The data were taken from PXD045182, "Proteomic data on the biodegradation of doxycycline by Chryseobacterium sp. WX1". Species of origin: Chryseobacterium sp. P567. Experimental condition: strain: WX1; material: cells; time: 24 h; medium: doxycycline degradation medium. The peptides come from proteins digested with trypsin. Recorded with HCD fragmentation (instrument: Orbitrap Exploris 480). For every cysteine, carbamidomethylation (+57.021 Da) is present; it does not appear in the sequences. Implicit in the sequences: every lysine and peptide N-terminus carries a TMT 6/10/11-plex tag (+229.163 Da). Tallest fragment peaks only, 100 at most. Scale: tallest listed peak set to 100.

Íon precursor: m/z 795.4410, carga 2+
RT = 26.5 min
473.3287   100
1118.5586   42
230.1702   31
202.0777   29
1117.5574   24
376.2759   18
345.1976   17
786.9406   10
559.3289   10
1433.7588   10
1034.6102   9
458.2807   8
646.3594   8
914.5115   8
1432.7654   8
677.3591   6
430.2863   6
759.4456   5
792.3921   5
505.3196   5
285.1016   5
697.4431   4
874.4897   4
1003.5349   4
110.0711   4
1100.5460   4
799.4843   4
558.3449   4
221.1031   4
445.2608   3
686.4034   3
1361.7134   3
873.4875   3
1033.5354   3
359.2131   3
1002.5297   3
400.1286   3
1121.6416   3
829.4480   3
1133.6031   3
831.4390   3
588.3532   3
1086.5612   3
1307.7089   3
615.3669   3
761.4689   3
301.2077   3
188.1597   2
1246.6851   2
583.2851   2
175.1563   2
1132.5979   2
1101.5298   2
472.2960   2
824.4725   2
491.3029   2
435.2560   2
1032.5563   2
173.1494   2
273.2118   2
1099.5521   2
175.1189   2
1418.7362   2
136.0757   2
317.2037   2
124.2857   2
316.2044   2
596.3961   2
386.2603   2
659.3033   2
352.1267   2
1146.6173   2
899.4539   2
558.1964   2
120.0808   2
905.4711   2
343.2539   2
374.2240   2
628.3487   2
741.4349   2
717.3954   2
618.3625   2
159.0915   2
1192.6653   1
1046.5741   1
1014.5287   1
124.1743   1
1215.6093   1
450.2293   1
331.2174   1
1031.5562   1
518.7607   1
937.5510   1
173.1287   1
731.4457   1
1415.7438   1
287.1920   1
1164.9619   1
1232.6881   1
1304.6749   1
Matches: {"DITSLNEDPK": "50%", "DLTSLNEDPK": "50%"}
Precursor neutral mass: 1588.867 Da
Matched peaks (best match): 376.2759 = y(1), 473.3287 = y(2), 588.3532 = y(3), 717.3954 = y(4), 831.4390 = y(5), 1031.5562 = y(7), 1132.5979 = y(8), 345.1976 = b(1), 458.2807 = b(2), 559.3289 = b(3), 646.3594 = b(4), 759.4456 = b(5), 873.4875 = b(6), 1002.5297 = b(7), 1117.5574 = b(8), 1014.5287 = y(7)-NH3, 628.3487 = b(4)-H2O, 741.4349 = b(5)-H2O, 1099.5521 = b(8)-H2O, 317.2037 = a(1), 430.2863 = a(2), 618.3625 = a(4), 731.4457 = a(5), 230.1702 = cleaved tag, 1133.6031 = y(8) isotope